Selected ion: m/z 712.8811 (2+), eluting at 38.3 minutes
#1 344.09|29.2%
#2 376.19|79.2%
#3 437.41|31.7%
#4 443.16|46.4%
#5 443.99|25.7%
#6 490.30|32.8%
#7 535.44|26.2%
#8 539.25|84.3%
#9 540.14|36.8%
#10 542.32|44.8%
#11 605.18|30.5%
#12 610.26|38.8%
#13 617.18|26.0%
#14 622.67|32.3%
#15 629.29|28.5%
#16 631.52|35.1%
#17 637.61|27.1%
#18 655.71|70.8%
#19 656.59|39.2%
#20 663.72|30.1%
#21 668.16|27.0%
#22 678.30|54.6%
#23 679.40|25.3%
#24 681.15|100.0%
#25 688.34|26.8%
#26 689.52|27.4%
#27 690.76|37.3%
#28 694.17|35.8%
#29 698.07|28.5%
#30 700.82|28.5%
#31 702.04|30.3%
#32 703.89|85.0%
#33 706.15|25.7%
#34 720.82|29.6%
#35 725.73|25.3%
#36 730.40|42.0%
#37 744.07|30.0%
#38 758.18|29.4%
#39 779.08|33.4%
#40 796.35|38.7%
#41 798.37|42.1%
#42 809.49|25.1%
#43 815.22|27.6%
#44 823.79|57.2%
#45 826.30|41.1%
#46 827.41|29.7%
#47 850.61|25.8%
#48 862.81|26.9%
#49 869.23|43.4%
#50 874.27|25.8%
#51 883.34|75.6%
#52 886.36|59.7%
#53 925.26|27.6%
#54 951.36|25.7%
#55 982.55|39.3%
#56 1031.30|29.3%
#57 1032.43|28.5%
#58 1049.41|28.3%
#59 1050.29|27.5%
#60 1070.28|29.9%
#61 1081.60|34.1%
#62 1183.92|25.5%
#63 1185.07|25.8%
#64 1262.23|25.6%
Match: NTQVVSDAAYK[TMT6plex]
Estimated probability: 0.99
Other possibilities: nothing close
Mods: a TMT 6/10/11-plex tag on K11
Backbone bonds with an ion: 9 of 10
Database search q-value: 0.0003
Protein match: Nebulette (NEBL, O76041)
Position in protein: 812-822
Taxon: Homo sapiens
Neutral mass: 1423.748 Da
Order not shown by the fragments: D7-A8
Marked peaks: 344.09: b3; 376.19: y1; 443.16: b4; 539.25: y2; 540.14: y2 iso1; 542.32: b5; 605.18: y9^2+; 610.26: y3; 629.29: b6; 655.71: y10^2+; 703.89: precursor-18^2+; 796.35: y5; 815.22: b8; 883.34: y6; 886.36: b9; 982.55: y7; 1049.41: b10; 1081.60: y8

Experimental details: The sample was prepared from Homo sapiens. Digestion protease: trypsin. The mass spectrometer used was Orbitrap Fusion, with CID as the fragmentation method. Fragments were measured at unit resolution, so match them within 0.5 m/z.